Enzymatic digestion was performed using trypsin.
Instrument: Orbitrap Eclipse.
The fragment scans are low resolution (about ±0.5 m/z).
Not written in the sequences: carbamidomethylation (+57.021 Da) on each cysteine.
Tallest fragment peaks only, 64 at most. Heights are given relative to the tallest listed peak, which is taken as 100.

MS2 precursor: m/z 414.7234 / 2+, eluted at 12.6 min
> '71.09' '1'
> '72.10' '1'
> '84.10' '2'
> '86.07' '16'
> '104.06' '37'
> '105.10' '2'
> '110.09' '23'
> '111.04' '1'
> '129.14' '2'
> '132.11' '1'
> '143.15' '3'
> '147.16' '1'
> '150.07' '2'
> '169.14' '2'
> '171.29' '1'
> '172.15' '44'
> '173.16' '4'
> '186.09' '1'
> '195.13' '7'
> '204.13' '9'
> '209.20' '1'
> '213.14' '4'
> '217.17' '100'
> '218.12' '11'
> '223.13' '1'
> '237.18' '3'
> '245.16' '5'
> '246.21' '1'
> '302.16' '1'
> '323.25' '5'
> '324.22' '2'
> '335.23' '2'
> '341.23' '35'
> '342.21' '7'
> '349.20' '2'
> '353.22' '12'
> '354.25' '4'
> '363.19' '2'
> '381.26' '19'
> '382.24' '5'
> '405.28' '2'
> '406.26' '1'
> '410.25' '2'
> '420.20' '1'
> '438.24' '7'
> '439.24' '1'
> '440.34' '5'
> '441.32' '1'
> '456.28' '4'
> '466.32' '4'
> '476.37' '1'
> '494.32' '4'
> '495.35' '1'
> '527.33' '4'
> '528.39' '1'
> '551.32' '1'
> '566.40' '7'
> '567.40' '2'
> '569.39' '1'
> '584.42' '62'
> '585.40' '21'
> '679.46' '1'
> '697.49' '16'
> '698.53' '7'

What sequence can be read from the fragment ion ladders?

Given a precursor m/z of 414.7234 and a charge of 2+, the neutral mass equals 827.432 Da.

Starting from water plus a proton (19.018), the y series reads from the C-terminus:
y2 204.13: +185.11 = possibly A + N, or G + K/Q (order not shown)
y3 341.23: +137.10 = H
y4 440.34: +99.11 = V
y5 527.33: +86.99 = S
y6 584.42: +57.09 = G
y7 697.49: +113.07 = L/I
Last y ion to whole peptide (MH+): 130.95 = M

These steps get as far as MLGSVH[185.11 Da], leaving the gaps open. Each L may be isoleucine.

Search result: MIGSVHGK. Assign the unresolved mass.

GK accounts for the 185.11 gap (calc. 185.116).
Peptide mass: 827.432 Da (calculated).

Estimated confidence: secure, 99%
Assigned peaks: 204.13: y2, 341.23: y3, 440.34: y4, 527.33: y5, 584.42: y6, 697.49: y7, 349.20: y7^2, 245.16: b2, 129.14: y1-H2O, 323.25: y3-H2O, 566.40: y6-H2O, 217.17: a2, 86.07: immonium L/I, 110.09: immonium H, 441.32: y4 isotope, 528.39: y5 isotope, 585.40: y6 isotope, 698.53: y7 isotope